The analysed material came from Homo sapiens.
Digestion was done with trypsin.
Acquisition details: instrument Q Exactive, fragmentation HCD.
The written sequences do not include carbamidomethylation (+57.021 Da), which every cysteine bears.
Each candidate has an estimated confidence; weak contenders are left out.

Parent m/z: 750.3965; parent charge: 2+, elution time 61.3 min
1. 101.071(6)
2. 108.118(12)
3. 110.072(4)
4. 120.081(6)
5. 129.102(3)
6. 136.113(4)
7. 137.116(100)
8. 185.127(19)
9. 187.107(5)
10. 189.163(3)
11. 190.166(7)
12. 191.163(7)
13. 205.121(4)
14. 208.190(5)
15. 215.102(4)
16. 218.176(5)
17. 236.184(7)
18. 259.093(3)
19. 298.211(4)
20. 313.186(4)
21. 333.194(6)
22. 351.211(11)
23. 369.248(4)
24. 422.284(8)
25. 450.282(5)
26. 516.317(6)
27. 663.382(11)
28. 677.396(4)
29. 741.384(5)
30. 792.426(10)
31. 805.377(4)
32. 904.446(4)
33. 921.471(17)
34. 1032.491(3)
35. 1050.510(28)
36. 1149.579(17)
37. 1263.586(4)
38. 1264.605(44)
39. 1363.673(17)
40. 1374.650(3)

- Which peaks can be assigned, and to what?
  185.127	y(1)
298.211	y(2)
369.248	y(3)
516.317	y(4)
663.382	y(5)
792.426	y(6)
921.471	y(7)
1050.510	y(8)
1149.579	y(9)
1264.605	y(10)
1363.673	y(11)
236.184	b(2)
351.211	b(3)
450.282	b(4)
904.446	y(7)-17
1032.491	y(8)-18
218.176	b(2)-18
208.190	a(2)
422.284	a(4)
741.384	prec-18^2
187.107	internal-VD-28
215.102	internal-VD
259.093	internal-EE
120.081	Imm-F

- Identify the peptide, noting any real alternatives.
  K[Label:13C(6)15N(2)]VDVEEEFFALR[Label:13C(6)15N(4)] (0.99)

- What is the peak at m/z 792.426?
  That's y(6) at m/z 792.426, in other words the last 6 residues (EFFALR), charge 1+.